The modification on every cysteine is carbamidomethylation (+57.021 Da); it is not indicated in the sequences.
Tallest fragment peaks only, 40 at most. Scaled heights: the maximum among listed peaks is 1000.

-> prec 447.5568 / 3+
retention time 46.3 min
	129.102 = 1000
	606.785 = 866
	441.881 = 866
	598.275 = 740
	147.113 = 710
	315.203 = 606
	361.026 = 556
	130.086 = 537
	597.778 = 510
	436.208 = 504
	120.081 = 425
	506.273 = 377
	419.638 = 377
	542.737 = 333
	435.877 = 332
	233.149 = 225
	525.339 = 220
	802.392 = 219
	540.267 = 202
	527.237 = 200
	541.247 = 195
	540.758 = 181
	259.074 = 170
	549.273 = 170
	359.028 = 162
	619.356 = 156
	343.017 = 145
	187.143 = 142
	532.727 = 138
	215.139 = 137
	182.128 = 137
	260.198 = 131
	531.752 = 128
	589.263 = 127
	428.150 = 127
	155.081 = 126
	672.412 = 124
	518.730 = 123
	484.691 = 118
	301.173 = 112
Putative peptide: KDQQMADLILK with a calcium ion in place of two protons (+37.947 Da); the site is not settled
Estimated confidence: good
Close rivals: none found
Peaks accounted for:
mz,ion
147.11,y(1)+ +K
260.20,y(2)+ +L
187.14,y(3)++ +I
549.27,y(9)++
606.79,y(10)++ +D
428.15,b(7)++
484.69,b(8)++ +L
541.25,b(9)++ +I
597.78,b(10)++ +L
129.10,y(1)-H2O+
130.09,y(1)-NH3+
540.27,y(9)-H2O++
540.76,y(9)-NH3++
598.28,y(10)-NH3++
419.64,b(7)-NH3++
532.73,b(9)-NH3++
589.26,b(10)-NH3++
441.88,precursor-NH3+++

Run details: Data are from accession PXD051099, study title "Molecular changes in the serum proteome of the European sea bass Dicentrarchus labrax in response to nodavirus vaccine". Organism(s): Dicentrarchus labrax. Sample details: material: blood serum. Digestion enzyme: trypsin. Instrument | Orbitrap Exploris 480.